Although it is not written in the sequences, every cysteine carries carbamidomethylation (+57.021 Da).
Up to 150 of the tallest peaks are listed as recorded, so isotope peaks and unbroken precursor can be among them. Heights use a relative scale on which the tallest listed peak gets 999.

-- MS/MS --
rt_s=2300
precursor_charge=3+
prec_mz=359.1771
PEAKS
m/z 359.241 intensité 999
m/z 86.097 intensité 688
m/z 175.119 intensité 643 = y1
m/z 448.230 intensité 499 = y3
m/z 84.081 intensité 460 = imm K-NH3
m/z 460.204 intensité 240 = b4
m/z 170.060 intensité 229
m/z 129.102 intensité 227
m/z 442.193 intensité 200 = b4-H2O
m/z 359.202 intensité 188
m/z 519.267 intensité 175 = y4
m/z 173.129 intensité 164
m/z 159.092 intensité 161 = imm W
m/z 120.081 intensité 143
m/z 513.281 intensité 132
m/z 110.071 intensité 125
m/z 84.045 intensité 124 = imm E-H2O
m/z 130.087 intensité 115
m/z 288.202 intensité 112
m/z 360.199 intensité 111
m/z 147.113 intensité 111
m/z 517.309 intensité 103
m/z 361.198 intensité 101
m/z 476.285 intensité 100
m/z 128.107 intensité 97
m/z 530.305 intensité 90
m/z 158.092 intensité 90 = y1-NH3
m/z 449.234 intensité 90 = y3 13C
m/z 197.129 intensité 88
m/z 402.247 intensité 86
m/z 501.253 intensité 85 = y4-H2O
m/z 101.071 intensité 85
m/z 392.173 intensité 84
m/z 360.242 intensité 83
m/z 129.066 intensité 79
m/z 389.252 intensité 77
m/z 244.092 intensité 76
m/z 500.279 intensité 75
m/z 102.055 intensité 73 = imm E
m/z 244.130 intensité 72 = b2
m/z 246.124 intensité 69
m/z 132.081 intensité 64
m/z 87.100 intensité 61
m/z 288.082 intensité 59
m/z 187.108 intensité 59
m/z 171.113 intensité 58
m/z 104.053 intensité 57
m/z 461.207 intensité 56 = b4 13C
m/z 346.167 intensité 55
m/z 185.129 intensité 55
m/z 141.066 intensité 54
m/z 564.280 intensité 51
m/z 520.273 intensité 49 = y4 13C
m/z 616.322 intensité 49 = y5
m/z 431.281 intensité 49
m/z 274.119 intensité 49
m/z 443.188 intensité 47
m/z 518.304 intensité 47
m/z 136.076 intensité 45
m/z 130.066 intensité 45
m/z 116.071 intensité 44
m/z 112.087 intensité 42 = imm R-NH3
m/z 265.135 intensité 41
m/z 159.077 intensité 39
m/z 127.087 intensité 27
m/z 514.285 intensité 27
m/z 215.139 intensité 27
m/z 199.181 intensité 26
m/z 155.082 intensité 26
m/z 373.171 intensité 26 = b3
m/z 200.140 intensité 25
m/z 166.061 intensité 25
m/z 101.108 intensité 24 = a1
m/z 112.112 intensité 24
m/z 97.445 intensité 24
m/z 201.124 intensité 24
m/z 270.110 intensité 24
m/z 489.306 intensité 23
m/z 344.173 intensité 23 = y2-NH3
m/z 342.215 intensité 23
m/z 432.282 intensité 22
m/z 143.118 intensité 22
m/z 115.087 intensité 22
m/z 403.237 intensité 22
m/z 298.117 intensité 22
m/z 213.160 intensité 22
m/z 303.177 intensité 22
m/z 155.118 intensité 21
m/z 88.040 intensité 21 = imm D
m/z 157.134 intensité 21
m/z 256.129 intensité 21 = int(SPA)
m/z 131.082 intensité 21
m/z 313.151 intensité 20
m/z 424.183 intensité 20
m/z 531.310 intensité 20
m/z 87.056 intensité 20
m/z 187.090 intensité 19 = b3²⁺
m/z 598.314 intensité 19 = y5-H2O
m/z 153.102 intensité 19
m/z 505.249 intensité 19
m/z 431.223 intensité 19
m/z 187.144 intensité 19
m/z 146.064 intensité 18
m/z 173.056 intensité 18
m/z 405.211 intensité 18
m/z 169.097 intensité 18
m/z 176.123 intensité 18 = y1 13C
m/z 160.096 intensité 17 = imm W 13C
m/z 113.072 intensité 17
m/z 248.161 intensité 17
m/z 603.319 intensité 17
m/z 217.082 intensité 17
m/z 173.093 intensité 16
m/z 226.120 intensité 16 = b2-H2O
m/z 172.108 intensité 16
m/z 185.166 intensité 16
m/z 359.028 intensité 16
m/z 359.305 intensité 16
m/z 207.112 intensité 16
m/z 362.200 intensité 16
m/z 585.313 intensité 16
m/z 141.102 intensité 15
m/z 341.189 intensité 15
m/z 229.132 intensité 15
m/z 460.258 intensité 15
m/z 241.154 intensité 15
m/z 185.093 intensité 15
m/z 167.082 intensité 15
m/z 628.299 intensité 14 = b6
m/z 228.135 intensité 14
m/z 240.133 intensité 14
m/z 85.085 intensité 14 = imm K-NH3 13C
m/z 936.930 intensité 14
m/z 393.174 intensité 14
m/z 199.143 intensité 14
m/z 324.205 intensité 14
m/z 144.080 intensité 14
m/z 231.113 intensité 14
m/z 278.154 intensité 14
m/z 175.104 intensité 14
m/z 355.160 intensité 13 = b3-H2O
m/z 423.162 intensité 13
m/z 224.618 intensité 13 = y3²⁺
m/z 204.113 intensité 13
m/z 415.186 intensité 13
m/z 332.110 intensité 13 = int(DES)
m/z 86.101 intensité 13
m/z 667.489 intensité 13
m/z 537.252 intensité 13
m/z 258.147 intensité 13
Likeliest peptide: KDESPASWR
Assignment confidence: high
Other candidates: none
Mods: none
Molecular formula: C46H70N14O16
Matched intensity: 33%
Cleavages seen: 6 of 8
Protein match: Protein phosphatase 1 regulatory subunit 12A (Ppp1r12a, Q9DBR7)
Taxon: Mus musculus
Precursor neutral mass: 1074.509 Da
Stretches of unproven order: K1-D2, S7-W8

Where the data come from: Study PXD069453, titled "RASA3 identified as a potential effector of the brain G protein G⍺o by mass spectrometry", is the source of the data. The sample is from Mus musculus. Sample details: material: whole brain lysate immunoprecipitate; treatment: control IgG IP; extract: gel plug in-gel tryptic digest. Enzyme used for proteolysis: trypsin. For these measurements the instrument was Q Exactive Plus and fragmentation was done by HCD.